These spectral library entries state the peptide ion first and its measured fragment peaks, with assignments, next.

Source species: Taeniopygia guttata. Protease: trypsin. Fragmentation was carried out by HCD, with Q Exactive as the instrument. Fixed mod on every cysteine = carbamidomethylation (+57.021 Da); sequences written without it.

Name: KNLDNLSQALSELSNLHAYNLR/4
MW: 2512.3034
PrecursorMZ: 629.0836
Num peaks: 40
175.119 23 y1+
189.087 12 int(SE-CO)
199.180 15
200.139 12
201.122 14 int(LS)
204.134 16
216.098 17 int(SQ)
217.081 26 int(SE)
227.176 12
233.165 10
272.106 49
277.118 36
305.114 27
312.154 11 int(LSE-H2O)
317.219 11
330.165 14 int(LSE)
402.247 13 y3+
427.266 15
544.288 13 y9++
565.308 31 y4+
568.271 21 b5-NH3+
585.300 41 b5+
600.829 12 y10++
636.347 57 y5+
681.358 11 b6-NH3+
698.383 38 b6+
699.378 12
708.863 29 y12++
765.404 10 y13++
767.402 18 b7-H2O+
773.404 74 y6+
785.412 13 b7+
814.428 14 b15++
853.526 100
872.510 34
886.487 20 y7+
913.467 20 b8+
984.511 30 b9+
1000.529 16 y8+
1087.561 37 y9+
How sure: 0.99

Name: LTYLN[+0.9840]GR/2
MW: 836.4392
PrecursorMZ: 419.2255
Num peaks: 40
60.056 6
70.066 23
71.086 10
72.081 87
74.061 8 imm. T
84.045 7
84.081 24
85.101 6
86.097 100 imm. L/I
87.056 4
110.071 12
112.087 4 imm. R-NH3
115.087 6
116.082 3
120.081 13
129.102 31
130.087 7
136.076 34 imm. Y
142.123 14
147.112 9
149.023 10
152.107 7
157.097 8
169.133 5
171.148 4
175.119 11 y1+
187.144 22 a2+
197.128 6 b2-H2O+
201.122 3
215.138 12 b2+
232.140 41 y2+
237.123 7
249.160 6
330.139 4 y3-NH3+
347.167 22 y3+
460.250 13 y4+
551.255 5
583.245 4
623.314 17 y5+
724.360 6 y6+
How sure: 0.99